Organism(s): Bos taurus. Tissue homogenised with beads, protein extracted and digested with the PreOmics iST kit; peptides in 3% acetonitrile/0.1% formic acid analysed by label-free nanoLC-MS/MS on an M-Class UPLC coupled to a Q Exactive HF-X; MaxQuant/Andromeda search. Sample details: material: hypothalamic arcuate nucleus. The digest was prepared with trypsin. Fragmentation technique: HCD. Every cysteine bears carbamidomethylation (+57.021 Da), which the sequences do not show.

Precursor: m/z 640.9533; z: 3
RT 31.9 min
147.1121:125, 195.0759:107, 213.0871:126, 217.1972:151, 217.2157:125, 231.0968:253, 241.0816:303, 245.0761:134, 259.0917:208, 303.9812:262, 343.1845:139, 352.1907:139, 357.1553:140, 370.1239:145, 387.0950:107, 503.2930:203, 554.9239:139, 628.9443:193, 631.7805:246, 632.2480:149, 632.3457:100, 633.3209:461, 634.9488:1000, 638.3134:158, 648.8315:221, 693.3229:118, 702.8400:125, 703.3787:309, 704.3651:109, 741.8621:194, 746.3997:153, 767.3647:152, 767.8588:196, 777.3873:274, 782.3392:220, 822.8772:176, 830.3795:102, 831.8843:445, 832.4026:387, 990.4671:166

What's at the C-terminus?
Lysine (K).

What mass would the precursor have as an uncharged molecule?
1919.838 Da, the result of (m/z minus 1.00728) times 3.

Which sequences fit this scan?
EEEEEKWEEAEAREK - 99%

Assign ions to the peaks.
147.1121 is y_1; 503.2930 is y_4; 632.3457 is y_5; 703.3787 is y_6; 352.1907 is y_6 2+; 832.4026 is y_7; 638.3134 is y_10 2+; 702.8400 is y_11 2+; 767.3647 is y_12 2+; 831.8843 is y_13 2+; 554.9239 is y_13 3+; 259.0917 is b_2; 343.1845 is y_6-H2O 2+; 822.8772 is y_13-H2O 2+; 241.0816 is b_2-H2O; 370.1239 is b_3-H2O; 231.0968 is a_2; 634.9488 is precursor-H2O 3+